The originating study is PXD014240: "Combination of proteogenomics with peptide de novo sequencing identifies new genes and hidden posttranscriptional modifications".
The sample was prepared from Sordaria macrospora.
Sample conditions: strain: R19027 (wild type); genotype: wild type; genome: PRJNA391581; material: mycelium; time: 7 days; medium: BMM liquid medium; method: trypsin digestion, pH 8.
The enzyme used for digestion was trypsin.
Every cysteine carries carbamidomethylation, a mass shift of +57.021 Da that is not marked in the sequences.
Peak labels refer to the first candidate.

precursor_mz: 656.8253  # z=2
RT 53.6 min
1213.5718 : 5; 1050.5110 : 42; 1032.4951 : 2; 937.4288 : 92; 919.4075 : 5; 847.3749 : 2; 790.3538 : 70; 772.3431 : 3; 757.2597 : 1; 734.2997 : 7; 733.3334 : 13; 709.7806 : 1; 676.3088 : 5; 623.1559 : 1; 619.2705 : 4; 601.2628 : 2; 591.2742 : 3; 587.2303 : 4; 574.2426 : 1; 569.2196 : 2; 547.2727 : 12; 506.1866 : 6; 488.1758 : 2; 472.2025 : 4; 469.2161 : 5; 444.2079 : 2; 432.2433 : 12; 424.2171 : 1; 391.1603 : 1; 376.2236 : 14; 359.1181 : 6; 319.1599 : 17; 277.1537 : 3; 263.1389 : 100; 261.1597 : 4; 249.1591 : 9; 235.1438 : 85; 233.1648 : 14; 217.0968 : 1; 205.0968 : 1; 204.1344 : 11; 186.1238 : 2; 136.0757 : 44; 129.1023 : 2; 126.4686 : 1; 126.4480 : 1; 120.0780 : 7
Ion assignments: {"imm(F)": 120.0780, "y1-H2O": 129.1023, "imm(Y)": 136.0757, "y2-H2O": 186.1238, "y2": 204.1344, "int FG": 205.0968, "int IF-CO": 233.1648, "a2": 235.1438, "int YI-CO": 249.1591, "int IF": 261.1597, "b2": 263.1389, "int YI": 277.1537, "y3": 319.1599, "int GGED": 359.1181, "b3": 376.2236, "int FGGE": 391.1603, "y4": 432.2433, "y9++": 469.2161, "y5": 547.2727, "y6": 676.3088, "y7": 733.3334, "y8-H2O": 772.3431, "y8": 790.3538, "y9-H2O": 919.4075, "y9": 937.4288, "y10-H2O": 1032.4951, "y10": 1050.5110, "y11": 1213.5718}
Leading candidate: VYIFGGEDIDGK [99%]
Modifications: none; Formula: C60H89N13O20; Theoretical neutral mass: 1311.6347 Da; Precursor mass error: +1.0 ppm; Intensity explained: 93%; Cleavages seen: 10 of 11; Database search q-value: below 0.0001; From protein: Uncharacterized protein (SMACR_06385, A0A8S8ZIQ0); Protein's organism: Sordaria macrospora; Order not shown by the fragments: G11-K12